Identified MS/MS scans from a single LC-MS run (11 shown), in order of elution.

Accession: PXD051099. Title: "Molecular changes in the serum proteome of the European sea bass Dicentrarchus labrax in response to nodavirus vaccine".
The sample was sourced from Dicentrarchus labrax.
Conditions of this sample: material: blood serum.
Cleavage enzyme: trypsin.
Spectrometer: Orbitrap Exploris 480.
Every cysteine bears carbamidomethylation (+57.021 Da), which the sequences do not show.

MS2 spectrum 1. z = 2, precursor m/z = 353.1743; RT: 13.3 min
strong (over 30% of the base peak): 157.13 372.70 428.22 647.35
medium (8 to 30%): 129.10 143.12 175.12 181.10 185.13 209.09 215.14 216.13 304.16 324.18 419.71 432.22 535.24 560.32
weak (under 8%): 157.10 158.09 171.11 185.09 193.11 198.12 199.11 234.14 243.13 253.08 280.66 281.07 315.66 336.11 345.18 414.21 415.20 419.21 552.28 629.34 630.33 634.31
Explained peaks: 129.10 is y1-H2O; 143.12 is a2; 171.11 is b2; 216.13 is y2-H2O; 234.14 is y2; 345.18 is y3-H2O; 535.24 is y5; 634.31 is y6
Hits:
- AVGDESK [90%]
Precursor error: -0.1 ppm
Matched intensity: 15%
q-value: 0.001

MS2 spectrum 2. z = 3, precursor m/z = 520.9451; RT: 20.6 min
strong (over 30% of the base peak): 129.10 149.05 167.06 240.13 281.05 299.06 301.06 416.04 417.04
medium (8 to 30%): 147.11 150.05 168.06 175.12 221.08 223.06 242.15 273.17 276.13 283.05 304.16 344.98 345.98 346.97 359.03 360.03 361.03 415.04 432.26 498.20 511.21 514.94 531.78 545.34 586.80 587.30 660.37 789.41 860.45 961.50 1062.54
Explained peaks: 175.12 is y1; 240.13 is b2-H2O; 273.17 is y4++; 304.16 is y2; 432.26 is y3; 514.94 is precursor-H2O+++; 531.78 is y9++; 545.34 is y4; 586.80 is y10-H2O++; 587.30 is y10-NH3++; 660.37 is y5; 789.41 is y6; 860.45 is y7; 961.50 is y8; 1062.54 is y9
Hits:
- EKIQTTAEDIKER [99%]
Precursor error: -1.3 ppm
Matched intensity: 32%
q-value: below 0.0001

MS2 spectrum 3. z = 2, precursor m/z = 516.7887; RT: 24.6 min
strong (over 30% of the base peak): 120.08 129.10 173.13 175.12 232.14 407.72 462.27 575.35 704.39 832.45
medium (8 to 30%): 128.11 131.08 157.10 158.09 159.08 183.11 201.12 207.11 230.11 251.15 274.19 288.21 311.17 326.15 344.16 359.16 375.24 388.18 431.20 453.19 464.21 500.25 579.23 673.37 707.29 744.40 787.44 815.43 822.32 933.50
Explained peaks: 158.09 is y1-NH3; 173.13 is a2; 175.12 is y1; 183.11 is b2-H2O; 201.12 is b2; 230.11 is int. TQ; 274.19 is y2; 311.17 is b3-H2O; 359.16 is int. TQE; 375.24 is y3; 407.72 is y7-H2O++; 462.27 is y4; 575.35 is y5; 704.39 is y6; 815.43 is y7-NH3; 832.45 is y7; 933.50 is y8
Hits:
- VTQELSTVR [99%]
Precursor error: +1.7 ppm
Matched intensity: 54%
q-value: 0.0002
Likely interfering peptide: FSTFDKDQDSSDR (3+, m/z 516.56): 464.21 is y4; 579.23 is y5; 707.29 is y6; 822.32 is y7

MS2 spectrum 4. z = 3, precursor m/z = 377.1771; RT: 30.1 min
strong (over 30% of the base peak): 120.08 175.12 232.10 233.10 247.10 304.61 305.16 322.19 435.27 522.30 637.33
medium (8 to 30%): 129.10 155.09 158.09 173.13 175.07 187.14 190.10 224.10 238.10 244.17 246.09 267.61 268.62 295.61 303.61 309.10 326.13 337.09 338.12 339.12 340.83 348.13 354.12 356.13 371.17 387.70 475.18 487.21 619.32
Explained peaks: 120.08 is immonium F; 158.09 is y1-NH3; 175.12 is y1; 371.17 is precursor-H2O+++; 435.27 is y3; 475.18 is b4-H2O; 522.30 is y4; 619.32 is y5-H2O; 637.33 is y5
Hits:
- VDYDDSFLR [90%]
- VDYDDSLFR [10%]
Precursor error: +0.6 ppm
Matched intensity: 37%
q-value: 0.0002

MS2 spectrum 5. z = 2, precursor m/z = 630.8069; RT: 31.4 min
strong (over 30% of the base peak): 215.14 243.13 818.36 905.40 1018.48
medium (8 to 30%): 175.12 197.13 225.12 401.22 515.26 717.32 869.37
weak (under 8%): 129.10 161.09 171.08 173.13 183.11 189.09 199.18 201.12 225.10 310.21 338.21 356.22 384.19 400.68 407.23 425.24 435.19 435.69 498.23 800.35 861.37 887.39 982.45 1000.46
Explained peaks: 161.09 is int. ST-CO; 171.08 is int. ST-H2O; 173.13 is int. IS-CO; 175.12 is y1; 183.11 is int. IS-H2O; 189.09 is int. ST; 201.12 is int. IS; 215.14 is a2; 225.12 is b2-H2O; 243.13 is b2; 338.21 is b3-H2O; 356.22 is b3; 384.19 is y3-NH3; 400.68 is y7-H2O++; 401.22 is y3; 425.24 is b4-H2O; 498.23 is y4-NH3; 515.26 is y4; 717.32 is y6; 800.35 is y7-H2O; 818.36 is y7; 887.39 is y8-H2O; 905.40 is y8; 1000.46 is y9-H2O; 1018.48 is y9
Hits:
- ELISTSDNPER [99%]
Precursor error: -0.1 ppm
Matched intensity: 91%
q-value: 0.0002

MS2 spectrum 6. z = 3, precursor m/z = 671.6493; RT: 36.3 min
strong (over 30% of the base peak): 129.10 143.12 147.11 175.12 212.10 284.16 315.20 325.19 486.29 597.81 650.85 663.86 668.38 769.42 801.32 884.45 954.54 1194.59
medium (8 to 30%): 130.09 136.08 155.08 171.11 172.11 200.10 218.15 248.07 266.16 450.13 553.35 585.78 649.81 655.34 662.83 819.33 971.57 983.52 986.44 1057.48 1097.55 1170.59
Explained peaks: 129.10 is y1-H2O; 130.09 is y1-NH3; 147.11 is y1; 172.11 is a2; 200.10 is b2; 266.16 is y2-H2O; 450.13 is int. SCSD; 553.35 is y5; 597.81 is y11++; 668.38 is y6; 769.42 is y7; 801.32 is b8-H2O; 819.33 is b8; 884.45 is y8; 983.52 is y9; 1097.55 is y10
Hits:
- QAGISCSDPNVDTDGVIHK [99%]
Precursor error: -0.4 ppm
Matched intensity: 41%
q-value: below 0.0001

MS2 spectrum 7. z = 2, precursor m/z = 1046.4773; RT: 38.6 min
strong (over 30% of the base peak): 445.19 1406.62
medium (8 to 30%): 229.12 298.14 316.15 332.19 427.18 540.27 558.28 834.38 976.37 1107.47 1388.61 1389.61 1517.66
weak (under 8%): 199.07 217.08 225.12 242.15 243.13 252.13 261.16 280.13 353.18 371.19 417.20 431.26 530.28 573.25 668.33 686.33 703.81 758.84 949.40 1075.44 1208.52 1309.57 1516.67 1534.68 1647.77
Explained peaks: 199.07 is b2-H2O; 217.08 is b2; 225.12 is int. EI-H2O; 229.12 is int. VE; 242.15 is int. IQ; 243.13 is int. EI; 261.16 is y2; 298.14 is b3-H2O; 316.15 is b3; 332.19 is y3; 353.18 is int. EIQ-H2O; 371.19 is int. EIQ; 417.20 is a4; 427.18 is b4-H2O; 431.26 is y4; 445.19 is b4; 530.28 is a5; 540.27 is b5-H2O; 558.28 is b5; 573.25 is int. PTTGTD; 668.33 is b6-H2O; 686.33 is b6; 703.81 is y13++; 758.84 is y14-H2O++; 834.38 is y7; 949.40 is y8; 1107.47 is y10; 1208.52 is y11; 1309.57 is y12; 1388.61 is y13-H2O; 1389.61 is y13-NH3; 1406.62 is y13; 1516.67 is y14-H2O; 1517.66 is y14-NH3; 1534.68 is y14; 1647.77 is y15
Hits:
- ESVEIQPTTGTDCQDVANK [99%]
Precursor error: -1.2 ppm
Matched intensity: 94%
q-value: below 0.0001

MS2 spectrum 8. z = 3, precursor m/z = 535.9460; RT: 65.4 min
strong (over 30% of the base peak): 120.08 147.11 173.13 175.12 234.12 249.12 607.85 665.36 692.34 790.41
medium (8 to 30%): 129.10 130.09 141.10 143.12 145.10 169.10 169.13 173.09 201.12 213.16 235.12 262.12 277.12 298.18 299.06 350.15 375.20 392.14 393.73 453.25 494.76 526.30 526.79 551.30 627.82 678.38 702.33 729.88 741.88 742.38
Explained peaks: 120.08 is immonium F; 175.12 is y1; 249.12 is a2; 277.12 is b2; 392.14 is b3; 393.73 is y6++; 494.76 is y8++; 551.30 is y9++; 607.85 is y10++; 665.36 is y11++; 729.88 is y12++
Hits:
- FEDLLSDELNVRR [99%]
Precursor error: +0.2 ppm
Matched intensity: 37%
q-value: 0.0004

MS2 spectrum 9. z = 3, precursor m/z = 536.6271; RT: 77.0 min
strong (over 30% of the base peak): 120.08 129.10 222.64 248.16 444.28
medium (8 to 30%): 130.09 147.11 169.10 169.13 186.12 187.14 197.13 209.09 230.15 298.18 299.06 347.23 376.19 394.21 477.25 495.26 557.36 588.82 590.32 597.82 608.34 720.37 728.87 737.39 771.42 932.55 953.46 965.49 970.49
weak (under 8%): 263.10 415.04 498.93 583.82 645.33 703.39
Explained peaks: 120.08 is immonium F; 129.10 is y1-H2O; 130.09 is y1-NH3; 147.11 is y1; 498.93 is y13+++; 590.32 is y10++; 703.39 is y6; 965.49 is y8
Hits:
- IPAFTIDFDEIKAK [90%]
Precursor error: -0.7 ppm
Matched intensity: 21%
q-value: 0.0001

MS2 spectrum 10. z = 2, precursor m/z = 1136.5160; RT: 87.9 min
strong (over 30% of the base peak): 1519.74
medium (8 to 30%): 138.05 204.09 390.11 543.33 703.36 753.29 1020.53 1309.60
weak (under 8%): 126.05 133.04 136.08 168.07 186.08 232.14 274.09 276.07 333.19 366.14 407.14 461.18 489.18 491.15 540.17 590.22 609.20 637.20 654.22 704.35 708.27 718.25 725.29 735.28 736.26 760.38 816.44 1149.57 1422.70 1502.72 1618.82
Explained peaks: 133.04 is immonium C(cam); 136.08 is immonium Y; 232.14 is y2; 276.07 is int. CD; 333.19 is y3; 390.11 is int. CDN; 407.14 is b3-H2O; 489.18 is int. CDNV; 491.15 is int. TCDN; 540.17 is b4; 543.33 is y5; 637.20 is b5-NH3; 654.22 is b5; 703.36 is y6; 725.29 is a6; 735.28 is b6-H2O; 736.26 is b6-NH3; 753.29 is b6; 760.38 is y13++; 816.44 is y7; 1020.53 is y9; 1149.57 is y10; 1309.60 is y11; 1422.70 is y12; 1502.72 is y13-NH3; 1519.74 is y13; 1618.82 is y14
Hits:
- YTCDNVPLCEGFLCPLTGR [99%]
Precursor error: +2.3 ppm
Matched intensity: 77%
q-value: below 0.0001

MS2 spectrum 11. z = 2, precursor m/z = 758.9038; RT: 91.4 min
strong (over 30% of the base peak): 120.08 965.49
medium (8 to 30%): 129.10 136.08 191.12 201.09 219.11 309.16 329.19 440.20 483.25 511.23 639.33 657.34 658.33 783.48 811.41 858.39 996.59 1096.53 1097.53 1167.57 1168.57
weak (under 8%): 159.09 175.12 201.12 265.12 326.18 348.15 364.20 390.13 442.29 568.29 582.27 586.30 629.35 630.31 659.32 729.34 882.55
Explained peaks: 136.08 is immonium Y; 175.12 is y1; 265.12 is a2; 329.19 is y3; 390.13 is b3-H2O; 783.48 is y7; 882.55 is y8; 996.59 is y9
Hits:
- EYDLNVDILLPGR [90%]
Precursor error: -0.2 ppm
Matched intensity: 13%
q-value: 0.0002